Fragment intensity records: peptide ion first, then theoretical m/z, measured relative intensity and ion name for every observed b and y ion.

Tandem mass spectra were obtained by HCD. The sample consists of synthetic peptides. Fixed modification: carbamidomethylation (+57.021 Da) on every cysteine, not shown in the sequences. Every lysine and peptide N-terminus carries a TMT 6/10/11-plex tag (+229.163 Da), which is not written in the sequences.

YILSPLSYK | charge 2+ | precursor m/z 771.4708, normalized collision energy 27
> 376.276 37 y1
> 393.234 89 b1
> 418.758 3 y5++
> 462.274 2 y6++
> 506.318 100 b2
> 539.339 17 y2
> 619.402 89 b3
> 626.371 25 y3
> 706.434 93 b4
> 739.455 5 y4
> 836.508 82 y5
> 916.570 8 b6
> 923.540 50 y6
> 1003.603 7 b7
> 1036.624 34 y7
> 1149.708 23 y8
> 1166.666 5 b8

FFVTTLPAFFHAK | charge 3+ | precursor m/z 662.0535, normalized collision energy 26
> 292.690 82 y3++
> 366.224 37 y4++
> 376.276 43 y1
> 377.239 8 b1
> 439.758 27 y5++
> 447.313 100 y2
> 475.276 1 y6++
> 523.803 96 y7++
> 524.307 72 b2
> 580.345 6 y8++
> 584.372 86 y3
> 623.375 11 b3
> 630.869 2 y9++
> 681.393 6 y10++
> 724.423 8 b4
> 730.927 3 y11++
> 731.440 39 y4
> 769.424 27 b11++
> 804.461 5 y12++
> 804.942 18 b12++
> 825.471 30 b5
> 878.509 13 y5
> 938.555 56 b6
> 949.546 7 y6
> 1046.599 25 y7
> 1106.645 17 b8
> 1253.713 10 b9
> 1400.782 12 b10

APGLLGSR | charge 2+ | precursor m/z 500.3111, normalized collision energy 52
> 175.119 79 y1
> 262.151 11 y2
> 301.207 100 b1
> 319.172 16 y3
> 398.260 9 b2
> 432.257 12 y4
> 455.282 88 b3
> 545.341 4 y5
> 568.366 33 b4
> 602.362 7 y6
> 699.415 14 y7

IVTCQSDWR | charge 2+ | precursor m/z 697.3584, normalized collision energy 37
> 175.119 30 y1
> 343.254 28 b1
> 361.198 100 y2
> 442.323 20 b2
> 476.225 2 y3
> 543.370 11 b3
> 563.257 1 y4
> 691.316 2 y5
> 703.401 6 b4
> 831.460 5 b5
> 851.346 4 y6
> 918.492 3 b6
> 952.394 9 y7
> 1033.519 28 b7
> 1051.463 15 y8

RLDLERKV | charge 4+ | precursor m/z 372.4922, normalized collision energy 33
> 118.086 5 y1
> 193.639 12 b1++
> 250.181 1 b2++
> 307.695 100 b3++
> 316.226 14 y3++
> 330.204 2 y6+++
> 338.208 12 b6+++
> 364.237 14 b4++
> 380.748 20 y4++
> 428.758 27 b5++
> 437.290 89 y5++
> 475.344 17 y2
> 494.803 34 y6++
> 506.809 3 b6++
> 551.345 11 y7++

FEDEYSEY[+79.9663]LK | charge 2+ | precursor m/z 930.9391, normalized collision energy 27
> 376.276 63 y1
> 377.239 17 b1
> 489.360 12 y2
> 506.281 28 b2
> 621.308 100 b3
> 732.389 16 y3
> 750.351 34 b4
> 861.432 7 y4
> 913.414 45 b5
> 948.464 38 y5
> 1000.446 9 b6
> 1111.527 26 y6
> 1129.489 13 b7
> 1240.570 38 y7
> 1355.597 15 y8
> 1372.518 10 b8
> 1484.640 7 y9
> 1485.602 20 b9

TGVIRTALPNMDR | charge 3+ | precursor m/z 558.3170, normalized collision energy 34
> 175.119 100 y1
> 290.146 4 y2
> 316.645 11 y5++
> 331.218 8 b1
> 378.750 17 b5++
> 388.239 9 b2
> 421.186 4 y3
> 429.274 4 b6++
> 464.793 15 b7++
> 487.308 39 b3
> 521.335 40 b8++
> 535.229 8 y4
> 569.861 4 b9++
> 593.822 3 y10++
> 600.392 16 b4
> 626.882 43 b10++
> 632.282 67 y5
> 643.356 5 y11++
> 671.867 11 y12++
> 692.403 14 b11++
> 745.366 13 y6
> 749.916 57 b12++
> 816.403 16 y7
> 917.451 30 y8
> 1041.662 4 b8
> 1342.726 7 y12

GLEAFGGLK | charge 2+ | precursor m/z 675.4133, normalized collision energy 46
> 287.192 71 b1
> 376.276 38 y1
> 400.276 42 b2
> 489.360 9 y2
> 529.318 100 b3
> 546.381 11 y3
> 600.355 44 b4
> 603.403 23 y4
> 747.424 14 b5
> 750.471 10 y5
> 804.445 15 b6
> 821.508 8 y6
> 861.467 16 b7
> 950.551 3 y7
> 974.551 2 b8

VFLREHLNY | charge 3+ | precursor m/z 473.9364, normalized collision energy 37
> 182.081 15 y1
> 296.124 3 y2
> 329.239 6 b1
> 373.250 10 b4++
> 437.771 23 b5++
> 476.307 9 b2
> 506.301 100 b6++
> 562.843 10 b7++
> 589.391 4 b3
> 619.864 12 b8++
> 745.492 1 b4
> 874.535 4 b5
> 1011.594 3 b6